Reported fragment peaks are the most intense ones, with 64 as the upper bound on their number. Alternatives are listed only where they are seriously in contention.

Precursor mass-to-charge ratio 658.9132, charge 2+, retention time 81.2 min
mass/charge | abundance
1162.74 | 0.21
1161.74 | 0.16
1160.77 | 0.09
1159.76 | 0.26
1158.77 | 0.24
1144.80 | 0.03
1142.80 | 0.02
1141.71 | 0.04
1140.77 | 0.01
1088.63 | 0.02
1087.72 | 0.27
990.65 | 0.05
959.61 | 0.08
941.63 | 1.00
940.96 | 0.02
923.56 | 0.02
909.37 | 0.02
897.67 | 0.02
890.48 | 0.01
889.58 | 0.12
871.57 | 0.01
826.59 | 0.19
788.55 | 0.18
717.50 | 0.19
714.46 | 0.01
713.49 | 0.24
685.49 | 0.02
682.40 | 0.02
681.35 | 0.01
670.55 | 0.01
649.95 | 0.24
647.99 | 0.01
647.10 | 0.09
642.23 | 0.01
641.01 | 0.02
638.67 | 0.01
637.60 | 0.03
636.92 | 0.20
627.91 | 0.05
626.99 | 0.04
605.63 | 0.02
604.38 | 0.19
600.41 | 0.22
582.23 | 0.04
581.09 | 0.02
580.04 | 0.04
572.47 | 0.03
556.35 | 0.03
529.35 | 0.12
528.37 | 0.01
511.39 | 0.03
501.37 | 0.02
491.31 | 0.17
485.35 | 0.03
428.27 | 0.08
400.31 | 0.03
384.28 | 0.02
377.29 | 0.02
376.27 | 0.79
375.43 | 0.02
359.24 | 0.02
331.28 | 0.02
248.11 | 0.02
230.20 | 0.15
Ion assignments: 376.27 (y1), 491.31 (y2), 604.38 (y3), 717.50 (y4), 788.55 (y5), 889.58 (y6), 990.65 (y7), 428.27 (b2), 529.35 (b3), 600.41 (b4), 713.49 (b5), 826.59 (b6), 941.63 (b7), 511.39 (b3-H2O), 582.23 (b4-H2O), 400.31 (a2), 501.37 (a3), 572.47 (a4), 649.95 (prec-H2O²⁺), 377.29 (y1+i), 714.46 (b5+i), 890.48 (y6+i)
Hits:
- (tmt)-PTTALLDK(tmt)	confident
Formula: C54[13C]8H107N11[15N]2O17; Explained intensity: 62%; Species: Homo sapiens; Neutral mass: 1315.812 Da; Residues whose order the peaks leave open: none

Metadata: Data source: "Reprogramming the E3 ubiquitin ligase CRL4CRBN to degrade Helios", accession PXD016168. Sample organism: Homo sapiens. Sample conditions: run type: fraction series; strain: Jurkat; material: cells; health: T-cell acute lymphoblastic leukemia cell line; time: 4 hours; tmt channels: vehicle (DMSO) x3, ALV1 1 µM, ALV2 1 µM; fraction: 11. The peptides result from digestion with trypsin. Fragment spectra were generated by CID and measured on Orbitrap Fusion Lumos. Fragment tolerance: 0.5 m/z.